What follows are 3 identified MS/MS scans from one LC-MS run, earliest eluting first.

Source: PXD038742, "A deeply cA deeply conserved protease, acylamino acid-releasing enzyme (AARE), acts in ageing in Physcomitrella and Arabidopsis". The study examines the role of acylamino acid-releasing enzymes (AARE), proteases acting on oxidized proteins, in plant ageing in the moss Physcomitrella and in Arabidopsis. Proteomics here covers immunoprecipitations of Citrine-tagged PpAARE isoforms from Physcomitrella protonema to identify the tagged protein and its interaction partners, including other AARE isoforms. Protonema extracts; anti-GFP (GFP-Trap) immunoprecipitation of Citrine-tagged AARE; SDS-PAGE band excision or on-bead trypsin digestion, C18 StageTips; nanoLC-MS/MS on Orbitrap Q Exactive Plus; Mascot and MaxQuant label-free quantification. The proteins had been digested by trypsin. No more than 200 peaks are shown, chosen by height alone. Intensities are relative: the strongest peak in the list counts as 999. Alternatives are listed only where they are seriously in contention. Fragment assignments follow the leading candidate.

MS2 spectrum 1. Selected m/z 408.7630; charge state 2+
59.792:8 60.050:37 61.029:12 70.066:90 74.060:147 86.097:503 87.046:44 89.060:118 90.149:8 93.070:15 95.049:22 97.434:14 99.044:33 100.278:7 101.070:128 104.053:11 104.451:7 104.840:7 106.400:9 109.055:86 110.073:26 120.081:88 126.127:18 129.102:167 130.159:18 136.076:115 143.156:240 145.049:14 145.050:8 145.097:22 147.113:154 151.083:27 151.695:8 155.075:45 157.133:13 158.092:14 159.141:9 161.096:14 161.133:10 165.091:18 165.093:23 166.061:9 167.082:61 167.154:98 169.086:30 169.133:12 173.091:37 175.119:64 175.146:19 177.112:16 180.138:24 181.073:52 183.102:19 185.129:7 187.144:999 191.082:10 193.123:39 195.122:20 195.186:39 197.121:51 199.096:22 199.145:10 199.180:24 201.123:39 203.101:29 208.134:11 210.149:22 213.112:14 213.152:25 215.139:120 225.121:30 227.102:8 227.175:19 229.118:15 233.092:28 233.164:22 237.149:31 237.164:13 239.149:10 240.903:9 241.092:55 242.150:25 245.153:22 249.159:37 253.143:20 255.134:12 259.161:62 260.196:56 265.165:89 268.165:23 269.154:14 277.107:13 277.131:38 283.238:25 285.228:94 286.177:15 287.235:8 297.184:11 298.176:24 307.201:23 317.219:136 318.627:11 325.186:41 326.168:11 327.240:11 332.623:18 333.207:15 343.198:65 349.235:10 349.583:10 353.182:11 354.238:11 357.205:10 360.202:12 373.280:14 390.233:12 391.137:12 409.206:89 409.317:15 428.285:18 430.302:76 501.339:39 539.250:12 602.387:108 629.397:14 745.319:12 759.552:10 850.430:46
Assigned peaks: 147.113 (y1); 260.196 (y2); 317.219 (y3); 430.302 (y4); 501.339 (y5); 602.387 (y6); 215.139 (b2); 129.102 (y1-H2O); 349.235 (y7-H2O++); 298.176 (b3-H2O); 74.060 (a1); 187.144 (a2); 145.097 (int(TA-CO)); 157.133 (int(AL-CO)); 173.091 (int(TA)); 185.129 (int(AL)); 242.150 (int(ALG)); 268.165 (int(LTA-H2O)); 286.177 (int(LTA)); 343.198 (int(TALG)); 86.097 (Imm-L/I)
Assignment: TLTALGLK (99%)
Elemental formula: C37H69N9O11; Calculated mass: 815.5117 Da; Explained intensity: 46%; Order not fixed by the main ion series: T1-L2

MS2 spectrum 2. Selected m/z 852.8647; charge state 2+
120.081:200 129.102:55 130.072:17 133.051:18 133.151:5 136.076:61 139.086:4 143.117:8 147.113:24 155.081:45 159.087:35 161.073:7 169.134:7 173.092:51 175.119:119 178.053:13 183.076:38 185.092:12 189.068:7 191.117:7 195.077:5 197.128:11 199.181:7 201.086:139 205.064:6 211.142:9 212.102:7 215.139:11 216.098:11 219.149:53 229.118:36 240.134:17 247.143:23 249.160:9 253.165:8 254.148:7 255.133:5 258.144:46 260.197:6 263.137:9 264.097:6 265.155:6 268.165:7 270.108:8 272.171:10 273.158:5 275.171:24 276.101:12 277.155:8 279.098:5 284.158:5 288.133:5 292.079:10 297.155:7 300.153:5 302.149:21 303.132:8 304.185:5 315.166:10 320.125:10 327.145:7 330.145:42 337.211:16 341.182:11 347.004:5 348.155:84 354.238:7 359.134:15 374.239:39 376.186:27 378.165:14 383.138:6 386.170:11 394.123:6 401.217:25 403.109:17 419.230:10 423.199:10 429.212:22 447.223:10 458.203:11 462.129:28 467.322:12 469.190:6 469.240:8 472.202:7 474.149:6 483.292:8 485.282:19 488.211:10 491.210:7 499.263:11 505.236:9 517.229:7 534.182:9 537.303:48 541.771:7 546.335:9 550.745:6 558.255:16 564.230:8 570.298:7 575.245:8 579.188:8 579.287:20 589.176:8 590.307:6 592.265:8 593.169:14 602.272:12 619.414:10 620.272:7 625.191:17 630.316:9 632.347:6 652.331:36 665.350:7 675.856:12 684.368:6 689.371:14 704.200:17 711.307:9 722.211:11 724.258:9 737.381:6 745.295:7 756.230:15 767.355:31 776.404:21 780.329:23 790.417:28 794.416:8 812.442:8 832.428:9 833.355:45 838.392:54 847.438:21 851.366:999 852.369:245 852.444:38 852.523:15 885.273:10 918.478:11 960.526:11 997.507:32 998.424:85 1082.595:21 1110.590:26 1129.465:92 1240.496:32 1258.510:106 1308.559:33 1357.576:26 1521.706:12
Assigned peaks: 147.113 (y1); 275.171 (y2); 374.239 (y3); 537.303 (y4); 652.331 (y5); 767.355 (y6); 838.392 (y7); 998.424 (y8); 1129.465 (y9); 1258.510 (y10); 1357.576 (y11); 201.086 (b2); 348.155 (b3); 447.223 (b4); 129.102 (y1-H2O); 258.144 (y2-NH3); 1240.496 (y10-H2O); 183.076 (b2-H2O); 330.145 (b3-H2O); 429.212 (b4-H2O); 558.255 (b5-H2O); 173.092 (a2); 419.230 (a4); 219.149 (int(FV-CO)); 229.118 (int(VE)); 247.143 (int(FV)); 263.137 (int(YV)); 279.098 (int(DY)); 292.079 (int(MC[Carbamidomethyl])); 376.186 (int(FVE)); 378.165 (int(DYV)); 394.123 (int(DDY)); 462.129 (int(C[Carbamidomethyl]ADD)); 120.081 (Imm-F); 136.076 (Imm-Y)
Assignment: EAFVEMC[Carbamidomethyl]ADDYVQK (99%)
Elemental formula: C73H109N17O26S2; Calculated mass: 1703.7171 Da; Explained intensity: 37%; Order not fixed by the main ion series: E1-A2

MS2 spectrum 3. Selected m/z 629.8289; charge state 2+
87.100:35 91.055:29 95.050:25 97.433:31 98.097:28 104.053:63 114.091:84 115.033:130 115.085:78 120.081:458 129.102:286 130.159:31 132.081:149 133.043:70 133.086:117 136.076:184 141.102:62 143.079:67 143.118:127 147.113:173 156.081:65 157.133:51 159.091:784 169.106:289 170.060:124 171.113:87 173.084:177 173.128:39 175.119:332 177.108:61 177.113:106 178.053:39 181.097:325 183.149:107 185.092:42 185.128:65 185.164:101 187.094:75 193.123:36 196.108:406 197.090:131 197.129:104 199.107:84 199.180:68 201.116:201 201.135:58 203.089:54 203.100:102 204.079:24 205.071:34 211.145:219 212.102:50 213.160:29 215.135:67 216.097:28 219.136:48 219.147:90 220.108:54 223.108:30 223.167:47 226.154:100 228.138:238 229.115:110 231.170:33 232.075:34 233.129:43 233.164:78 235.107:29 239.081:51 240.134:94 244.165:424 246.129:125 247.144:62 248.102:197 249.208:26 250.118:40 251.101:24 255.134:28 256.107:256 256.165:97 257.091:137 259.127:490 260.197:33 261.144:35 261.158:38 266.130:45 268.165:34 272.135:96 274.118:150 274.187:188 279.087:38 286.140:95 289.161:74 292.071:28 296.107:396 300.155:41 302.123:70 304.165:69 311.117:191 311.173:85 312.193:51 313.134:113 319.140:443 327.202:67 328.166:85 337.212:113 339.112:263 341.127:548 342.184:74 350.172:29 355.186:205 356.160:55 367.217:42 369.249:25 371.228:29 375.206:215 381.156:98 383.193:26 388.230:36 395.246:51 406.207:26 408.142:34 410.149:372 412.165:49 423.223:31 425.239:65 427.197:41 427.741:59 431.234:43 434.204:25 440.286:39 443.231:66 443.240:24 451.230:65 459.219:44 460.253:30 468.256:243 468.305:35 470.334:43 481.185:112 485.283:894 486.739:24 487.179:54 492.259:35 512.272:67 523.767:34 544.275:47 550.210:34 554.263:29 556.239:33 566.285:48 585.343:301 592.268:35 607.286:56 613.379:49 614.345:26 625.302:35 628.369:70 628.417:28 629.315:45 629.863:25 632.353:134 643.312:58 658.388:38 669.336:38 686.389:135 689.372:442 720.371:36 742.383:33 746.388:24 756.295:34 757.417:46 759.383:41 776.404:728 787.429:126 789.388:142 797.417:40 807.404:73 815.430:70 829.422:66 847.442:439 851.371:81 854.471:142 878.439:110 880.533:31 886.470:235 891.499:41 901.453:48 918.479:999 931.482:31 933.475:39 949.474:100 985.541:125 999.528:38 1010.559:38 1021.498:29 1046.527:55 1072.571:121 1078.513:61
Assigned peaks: 147.113 (y1); 244.165 (y2); 375.206 (y3); 585.343 (y5); 686.389 (y6); 815.430 (y7); 886.470 (y8); 985.541 (y9); 1072.571 (y10); 274.118 (b2); 129.102 (y1-H2O); 226.154 (y2-H2O); 797.417 (y7-H2O); 256.107 (b2-H2O); 104.053 (Imm-M); 159.091 (Imm-W)
Assignment: WSVAETPIMPK (99%)
Elemental formula: C58H91N13O16S; Calculated mass: 1257.6427 Da; Explained intensity: 15%; Order not fixed by the main ion series: P7-I8
Another precursor seems to contribute: LVPAASLDSVMR, 2+, precursor 629.85. Ions: 175.119 (y1); 213.160 (b2); 492.259 (y4); 607.286 (y5); 720.371 (y6); 807.404 (y7); 878.439 (y8); 949.474 (y9); 1046.527 (y10)